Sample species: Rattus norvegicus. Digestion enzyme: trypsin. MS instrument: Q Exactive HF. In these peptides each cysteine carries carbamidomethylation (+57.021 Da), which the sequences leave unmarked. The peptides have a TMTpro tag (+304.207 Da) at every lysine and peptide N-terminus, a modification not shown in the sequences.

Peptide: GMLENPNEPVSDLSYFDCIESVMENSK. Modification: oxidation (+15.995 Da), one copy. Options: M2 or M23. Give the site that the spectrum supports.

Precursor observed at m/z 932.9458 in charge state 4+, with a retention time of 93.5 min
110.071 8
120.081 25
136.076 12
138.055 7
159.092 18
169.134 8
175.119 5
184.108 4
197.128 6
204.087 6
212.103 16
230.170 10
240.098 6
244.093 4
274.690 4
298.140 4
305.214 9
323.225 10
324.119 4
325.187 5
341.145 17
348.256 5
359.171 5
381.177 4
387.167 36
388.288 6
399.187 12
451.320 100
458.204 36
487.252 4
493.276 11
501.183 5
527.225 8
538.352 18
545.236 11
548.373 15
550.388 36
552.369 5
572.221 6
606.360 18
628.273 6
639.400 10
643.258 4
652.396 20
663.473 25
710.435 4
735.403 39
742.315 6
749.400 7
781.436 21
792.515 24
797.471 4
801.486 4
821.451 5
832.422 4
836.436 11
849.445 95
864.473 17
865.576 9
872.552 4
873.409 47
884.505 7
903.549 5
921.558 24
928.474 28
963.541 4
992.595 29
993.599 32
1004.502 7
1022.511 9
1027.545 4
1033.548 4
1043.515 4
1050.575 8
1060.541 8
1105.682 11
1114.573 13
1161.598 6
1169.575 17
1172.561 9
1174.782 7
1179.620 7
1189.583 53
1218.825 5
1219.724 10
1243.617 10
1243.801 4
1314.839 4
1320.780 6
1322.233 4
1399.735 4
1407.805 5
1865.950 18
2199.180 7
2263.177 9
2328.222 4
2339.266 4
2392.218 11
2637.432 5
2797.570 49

The modification lies on M23, hence GMLENPNEPVSDLSYFDCIESVM[+15.9949]ENSK. Judged by b4 at 735.403, b5 at 849.445 and b8 at 1189.583, the fit is to M23 and not to M2.

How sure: near certain
Identified fragments:
ion	m/z
Imm-F	120.08
Imm-Y	136.08
whole tag	305.21
internal ENP	341.15
internal PVSD	399.19
y1	451.32
b2	493.28
y2	538.35
b3	606.36
y3	652.40
b4	735.40
y4	781.44
a5	821.45
b5-NH3	832.42
b5	849.45
y5-CH4SO	864.47
y5	928.47
y6-CH4SO	963.54
y6	1027.55
b7-NH3	1043.52
y7-CH4SO	1050.58
b7	1060.54
y7	1114.57
b8-NH3	1172.56
y8-CH4SO	1179.62
b8	1189.58
y8	1243.62